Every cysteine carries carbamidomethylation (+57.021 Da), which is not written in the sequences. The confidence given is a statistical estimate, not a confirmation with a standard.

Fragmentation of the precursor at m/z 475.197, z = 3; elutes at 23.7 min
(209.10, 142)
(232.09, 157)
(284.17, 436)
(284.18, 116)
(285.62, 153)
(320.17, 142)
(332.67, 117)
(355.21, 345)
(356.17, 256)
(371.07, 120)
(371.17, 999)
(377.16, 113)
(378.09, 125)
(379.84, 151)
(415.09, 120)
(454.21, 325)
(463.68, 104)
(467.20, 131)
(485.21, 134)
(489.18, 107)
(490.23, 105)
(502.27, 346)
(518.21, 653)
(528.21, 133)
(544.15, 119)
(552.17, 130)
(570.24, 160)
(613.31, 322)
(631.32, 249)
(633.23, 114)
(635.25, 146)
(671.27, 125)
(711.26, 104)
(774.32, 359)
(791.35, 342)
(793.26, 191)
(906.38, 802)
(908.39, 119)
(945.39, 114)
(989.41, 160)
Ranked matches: {"CPLM[Oxidation]DCEFAHK": "99%"}
Mods: oxidation on M4
Calculated monoisotopic mass: 1422.5730 Da
Intensity explained: 69%
Bond coverage: 7 of 10
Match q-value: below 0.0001
Peaks accounted for:
  209.10 int(AH)
  284.17 y2
  355.21 y3
  356.17 int(FAH)
  371.17 b3
  454.21 b4-CH4SO
  485.21 int(EFAH)
  502.27 y4
  518.21 b4
  552.17 int(DCEF)
  613.31 y5-H2O
  631.32 y5
  633.23 b5
  774.32 y6-NH3
  791.35 y6
  793.26 b6
  906.38 y7
  989.41 y8-CH4SO

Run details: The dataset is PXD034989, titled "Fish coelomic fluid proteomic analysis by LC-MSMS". Enzymatic digestion was performed using trypsin. Instrument for these spectra: timsTOF Pro.